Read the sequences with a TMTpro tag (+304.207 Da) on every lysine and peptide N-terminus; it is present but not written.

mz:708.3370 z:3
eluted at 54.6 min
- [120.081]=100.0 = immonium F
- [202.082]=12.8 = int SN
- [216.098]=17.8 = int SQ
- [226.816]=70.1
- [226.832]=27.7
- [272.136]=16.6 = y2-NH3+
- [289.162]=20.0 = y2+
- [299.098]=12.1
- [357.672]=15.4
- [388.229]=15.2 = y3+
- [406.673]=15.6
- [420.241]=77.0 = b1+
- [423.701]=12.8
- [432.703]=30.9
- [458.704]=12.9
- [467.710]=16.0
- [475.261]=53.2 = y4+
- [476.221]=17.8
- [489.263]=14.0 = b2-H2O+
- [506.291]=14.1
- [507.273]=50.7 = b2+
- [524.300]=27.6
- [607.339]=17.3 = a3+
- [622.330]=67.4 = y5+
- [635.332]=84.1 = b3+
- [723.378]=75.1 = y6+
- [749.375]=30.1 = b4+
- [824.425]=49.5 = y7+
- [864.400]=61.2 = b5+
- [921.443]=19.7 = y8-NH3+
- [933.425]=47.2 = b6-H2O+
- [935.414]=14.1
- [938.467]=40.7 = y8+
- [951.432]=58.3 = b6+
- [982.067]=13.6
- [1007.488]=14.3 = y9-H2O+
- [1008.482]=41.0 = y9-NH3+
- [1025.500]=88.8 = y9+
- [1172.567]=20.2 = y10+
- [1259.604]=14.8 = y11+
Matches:
  DSQNDSFSNTTFSVNR (very strong, 99%)
Molecular formula: C82[13C]7H136N24[15N]2O34; Theoretical neutral mass: 2121.9888 Da; Matched intensity: 79%; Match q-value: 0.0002; Order taken from the database: N15-R16

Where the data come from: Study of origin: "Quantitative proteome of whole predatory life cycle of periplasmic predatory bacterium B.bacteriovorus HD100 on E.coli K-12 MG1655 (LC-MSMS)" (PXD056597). This sample is of Bdellovibrio bacteriovorus HD100 origin. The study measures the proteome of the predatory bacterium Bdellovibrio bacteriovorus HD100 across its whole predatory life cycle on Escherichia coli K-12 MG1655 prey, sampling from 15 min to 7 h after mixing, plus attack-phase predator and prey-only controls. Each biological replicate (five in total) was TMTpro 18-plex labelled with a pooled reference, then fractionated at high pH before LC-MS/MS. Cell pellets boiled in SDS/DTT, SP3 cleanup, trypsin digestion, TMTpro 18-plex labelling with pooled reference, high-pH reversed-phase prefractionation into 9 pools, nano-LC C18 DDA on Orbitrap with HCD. Conditions of this sample: strain: HD100 and K-12 MG1655; material: cell pellet; genotype: wild type; medium: Ca/HEPES buffer. Enzyme: trypsin. For these measurements the instrument was Orbitrap Fusion Lumos.